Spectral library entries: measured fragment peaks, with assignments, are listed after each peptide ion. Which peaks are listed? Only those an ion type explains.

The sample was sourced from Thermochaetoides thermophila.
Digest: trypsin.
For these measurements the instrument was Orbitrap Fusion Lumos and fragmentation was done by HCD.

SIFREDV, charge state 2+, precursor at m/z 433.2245
    665.325 = 1000 [y5]
    548.246 = 153 [int. FRED]
    201.123 = 75 [b2]
    748.361 = 67 [b6]
    518.257 = 59 [y4]
    304.177 = 27 [int. FR]
    778.408 = 27 [y6]
    647.314 = 23 [y5-18]
    501.230 = 18 [y4-17]
    648.300 = 13 [y5-17]
Conf.: 99%

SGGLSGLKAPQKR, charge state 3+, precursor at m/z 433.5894
    492.801 = 1000 [y9^2]
    528.324 = 885 [y4]
    599.363 = 722 [y5]
    606.865 = 655 [y12^2+i]
    606.364 = 588 [y12^2]
    578.355 = 445 [y11^2+i]
    577.856 = 381 [y11^2]
    727.456 = 364 [y6]
    202.082 = 298 [b3]
    364.233 = 249 [y6^2]
    449.282 = 216 [y8^2]
    549.344 = 191 [y10^2]
Conf.: 99%

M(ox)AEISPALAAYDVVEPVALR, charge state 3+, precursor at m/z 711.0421
    783.471 = 1000 [y7]
    555.361 = 853 [y5]
    997.566 = 684 [y9]
    684.403 = 569 [y6]
    716.328 = 502 [b7]
    882.539 = 399 [y8]
    1160.627 = 375 [y10]
    829.411 = 275 [b8]
    971.485 = 173 [b10]
    219.080 = 164 [b2]
    900.449 = 153 [b9]
    350.134 = 144 [int. AYD]
    279.097 = 140 [int. YD]
    1231.667 = 136 [y11]
    348.122 = 126 [b3]
    461.206 = 104 [b4]
    548.239 = 99 [b5]
    421.172 = 89 [int. AAYD]
    1249.574 = 87 [b12]
    278.184 = 81 [y5^2]
    1302.702 = 71 [y12]
    359.241 = 61 [y3]
    530.229 = 59 [b5-18]
    378.167 = 55 [int. YDV]
    191.085 = 52 [a2]
    207.113 = 51 [int. AY-28]
    666.393 = 50 [y6-18]
    698.317 = 46 [b7-18]
    424.256 = 45 [int. PALAA]
    288.203 = 45 [y2]
    235.108 = 44 [int. AY]
    282.181 = 43 [int. PAL]
    538.338 = 42 [y5-17]
    801.417 = 42 [a8]
    882.442 = 38 [b9-18]
    201.123 = 37 [int. IS]
    811.401 = 35 [b8-18]
    185.128 = 32 [int. AL]
    433.212 = 32 [a4]
    765.410 = 32 [b8-64]
    458.307 = 30 [y4]
    836.454 = 30 [b9-64]
    688.338 = 28 [a7]
    369.214 = 28 [int. ISPA]
    314.170 = 28 [int. AEI]
    229.119 = 28 [int. VE]
    907.487 = 25 [b10-64]
    256.165 = 25 [int. ALA]
Conf.: 99%